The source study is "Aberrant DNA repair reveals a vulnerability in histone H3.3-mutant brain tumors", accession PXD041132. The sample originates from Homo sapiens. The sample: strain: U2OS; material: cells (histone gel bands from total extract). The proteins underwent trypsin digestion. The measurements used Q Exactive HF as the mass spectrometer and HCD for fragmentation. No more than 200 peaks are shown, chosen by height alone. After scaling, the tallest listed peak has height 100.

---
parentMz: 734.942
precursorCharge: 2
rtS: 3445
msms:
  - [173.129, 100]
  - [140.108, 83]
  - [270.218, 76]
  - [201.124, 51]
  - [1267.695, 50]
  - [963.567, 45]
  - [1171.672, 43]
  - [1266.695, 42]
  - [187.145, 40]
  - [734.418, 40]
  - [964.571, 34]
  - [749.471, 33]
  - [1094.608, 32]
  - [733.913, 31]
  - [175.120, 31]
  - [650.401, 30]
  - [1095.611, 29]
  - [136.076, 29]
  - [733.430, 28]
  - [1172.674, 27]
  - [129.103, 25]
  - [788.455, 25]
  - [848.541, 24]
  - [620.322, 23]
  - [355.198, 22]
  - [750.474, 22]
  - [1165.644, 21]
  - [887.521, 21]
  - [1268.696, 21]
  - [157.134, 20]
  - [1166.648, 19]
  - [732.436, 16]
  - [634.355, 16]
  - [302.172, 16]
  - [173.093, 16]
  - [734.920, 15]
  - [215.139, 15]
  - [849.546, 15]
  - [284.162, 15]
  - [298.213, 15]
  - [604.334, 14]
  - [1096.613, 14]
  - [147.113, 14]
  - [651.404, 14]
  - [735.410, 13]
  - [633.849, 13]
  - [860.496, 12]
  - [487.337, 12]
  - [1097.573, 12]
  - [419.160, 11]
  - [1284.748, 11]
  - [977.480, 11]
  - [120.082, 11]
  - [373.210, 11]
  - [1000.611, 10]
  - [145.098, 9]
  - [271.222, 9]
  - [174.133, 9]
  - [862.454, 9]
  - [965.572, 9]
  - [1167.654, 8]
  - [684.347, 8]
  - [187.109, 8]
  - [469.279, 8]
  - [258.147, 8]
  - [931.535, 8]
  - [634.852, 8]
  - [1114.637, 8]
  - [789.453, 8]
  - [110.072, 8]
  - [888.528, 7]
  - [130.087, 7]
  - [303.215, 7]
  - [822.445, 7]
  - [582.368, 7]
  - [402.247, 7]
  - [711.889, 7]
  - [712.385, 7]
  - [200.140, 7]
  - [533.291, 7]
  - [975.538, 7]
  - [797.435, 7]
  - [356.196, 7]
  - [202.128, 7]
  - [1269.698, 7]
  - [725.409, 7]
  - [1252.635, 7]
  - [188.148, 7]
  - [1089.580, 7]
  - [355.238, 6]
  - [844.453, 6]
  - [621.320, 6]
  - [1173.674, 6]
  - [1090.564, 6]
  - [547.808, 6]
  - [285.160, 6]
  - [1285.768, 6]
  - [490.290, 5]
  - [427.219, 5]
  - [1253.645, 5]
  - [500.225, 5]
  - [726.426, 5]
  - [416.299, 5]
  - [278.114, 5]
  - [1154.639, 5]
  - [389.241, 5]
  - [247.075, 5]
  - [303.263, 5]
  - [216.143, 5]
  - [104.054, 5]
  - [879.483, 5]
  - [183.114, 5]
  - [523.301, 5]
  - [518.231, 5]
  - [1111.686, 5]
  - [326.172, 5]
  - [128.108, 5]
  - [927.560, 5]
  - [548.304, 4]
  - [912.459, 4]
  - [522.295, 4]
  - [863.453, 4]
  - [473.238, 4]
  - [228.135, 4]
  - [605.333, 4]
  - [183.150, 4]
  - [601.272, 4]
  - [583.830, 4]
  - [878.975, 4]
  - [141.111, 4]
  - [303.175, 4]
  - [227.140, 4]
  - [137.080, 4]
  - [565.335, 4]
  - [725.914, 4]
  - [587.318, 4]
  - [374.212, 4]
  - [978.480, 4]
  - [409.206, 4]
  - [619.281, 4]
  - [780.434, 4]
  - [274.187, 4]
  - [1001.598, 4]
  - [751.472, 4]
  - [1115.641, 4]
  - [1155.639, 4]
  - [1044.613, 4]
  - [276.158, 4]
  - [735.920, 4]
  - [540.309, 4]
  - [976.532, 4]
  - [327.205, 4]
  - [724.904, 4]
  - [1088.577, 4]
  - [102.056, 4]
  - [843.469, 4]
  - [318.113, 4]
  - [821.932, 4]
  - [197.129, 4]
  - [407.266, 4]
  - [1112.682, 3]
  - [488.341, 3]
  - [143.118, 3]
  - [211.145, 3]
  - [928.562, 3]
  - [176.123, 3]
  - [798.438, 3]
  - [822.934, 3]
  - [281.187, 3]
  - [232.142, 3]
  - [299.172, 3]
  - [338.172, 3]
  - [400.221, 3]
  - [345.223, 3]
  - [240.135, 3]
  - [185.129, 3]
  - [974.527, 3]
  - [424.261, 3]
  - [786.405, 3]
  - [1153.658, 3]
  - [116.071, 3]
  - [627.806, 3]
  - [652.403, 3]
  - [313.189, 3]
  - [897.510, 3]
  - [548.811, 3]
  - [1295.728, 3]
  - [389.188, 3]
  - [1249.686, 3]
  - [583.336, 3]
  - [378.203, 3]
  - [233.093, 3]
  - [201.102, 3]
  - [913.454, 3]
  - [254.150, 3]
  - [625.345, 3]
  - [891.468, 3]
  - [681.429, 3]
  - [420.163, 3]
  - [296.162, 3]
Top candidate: K[Propionyl]LGNLVK[Propionyl]NTLEK (confidence 90%)
PTMs: propionylation on K1 and propionylation on K7 | Elemental formula: C66H117N17O20 | Calculated monoisotopic mass: 1467.8661 Da | Species: Homo sapiens
Explained peaks: 270.218 [a2], 1171.672 [y10], 1172.674 [y10 13C], 129.103 [y1-H2O], 788.455 [y6], 887.521 [y7], 157.134 [a1], 298.213 [b2], 604.334 [y5], 147.113 [y1], 1284.748 [y11], 1000.611 [y8], 271.222 [a2 13C], 469.279 [b4], 258.147 [y2-H2O], 1114.637 [y9], 789.453 [y6 13C], 888.528 [y7 13C], 130.087 [y1-NH3], 582.368 [b5], 355.238 [b3], 1173.674 [y10 13C2], 285.160 [LGN internal], 490.290 [y4], 726.426 [p-NH3^2], 1154.639 [y10-NH3], 389.241 [y3], 605.333 [y5 13C], 565.335 [b5-NH3], 1115.641 [y9 13C], 1155.639 [y10-NH3 13C], 276.158 [y2], 327.205 [NLV internal], 102.056 [Imm-E], 281.187 [b2-NH3], 400.221 [K[Propionyl]NT internal], 1153.658 [y10-H2O], 681.429 [b6]